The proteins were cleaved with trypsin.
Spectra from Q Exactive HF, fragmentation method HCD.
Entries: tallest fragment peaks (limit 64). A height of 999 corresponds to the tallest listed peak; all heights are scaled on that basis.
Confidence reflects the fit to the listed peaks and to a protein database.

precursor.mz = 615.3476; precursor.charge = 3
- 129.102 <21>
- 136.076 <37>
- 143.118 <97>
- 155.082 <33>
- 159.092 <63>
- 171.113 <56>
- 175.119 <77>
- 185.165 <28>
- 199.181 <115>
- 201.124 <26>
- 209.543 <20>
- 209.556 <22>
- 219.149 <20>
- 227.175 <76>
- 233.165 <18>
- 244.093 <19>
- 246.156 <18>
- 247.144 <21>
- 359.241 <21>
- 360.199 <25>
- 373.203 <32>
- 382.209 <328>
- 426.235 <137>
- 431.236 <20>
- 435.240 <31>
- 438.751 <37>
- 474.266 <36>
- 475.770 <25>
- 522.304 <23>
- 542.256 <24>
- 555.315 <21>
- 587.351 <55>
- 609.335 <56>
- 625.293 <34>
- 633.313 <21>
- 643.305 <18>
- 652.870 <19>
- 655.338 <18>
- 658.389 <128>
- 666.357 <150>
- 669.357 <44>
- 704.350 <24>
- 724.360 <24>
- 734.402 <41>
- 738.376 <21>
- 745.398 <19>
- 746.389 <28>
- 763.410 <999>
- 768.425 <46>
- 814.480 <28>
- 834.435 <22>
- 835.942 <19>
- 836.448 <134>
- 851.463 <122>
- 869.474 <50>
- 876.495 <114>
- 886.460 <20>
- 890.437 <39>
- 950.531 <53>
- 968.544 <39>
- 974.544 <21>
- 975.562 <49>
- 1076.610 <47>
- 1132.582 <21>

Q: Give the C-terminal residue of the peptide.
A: Arginine, i.e. R.

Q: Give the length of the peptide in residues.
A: It contains 17 residues.

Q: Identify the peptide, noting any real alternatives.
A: LLAEQNVTVLPGSYLAR
Conf.: very high, 99%

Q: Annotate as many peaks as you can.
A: y7 at 763.410, y7++ at 382.209, y6 at 666.357, b8-H2O at 851.463, a2 at 199.181, y8 at 876.495, y1 at 175.119, b2 at 227.175, y5 at 609.335, b9-H2O at 950.531, b8 at 869.474, y9 at 975.562, y10 at 1076.610, b7 at 768.425, b6 at 669.357, b9 at 968.544, imm(Y) at 136.076, y8++ at 438.751, internal-PG at 155.082, y7-H2O++ at 373.203, y7-NH3 at 746.389, internal-VT at 201.124, y4 at 522.304, y3 at 359.241, b5 at 555.315, y7-H2O at 745.398, y2 at 246.156
Looks chimeric with: GLASLC[+57.0215]IGGGM[+15.9949]GVALAVER (3+, m/z 616.32): b2 at 171.113, y4 at 474.266, y5 at 587.351, y6 at 658.389, y8 at 814.480, y12 at 1132.582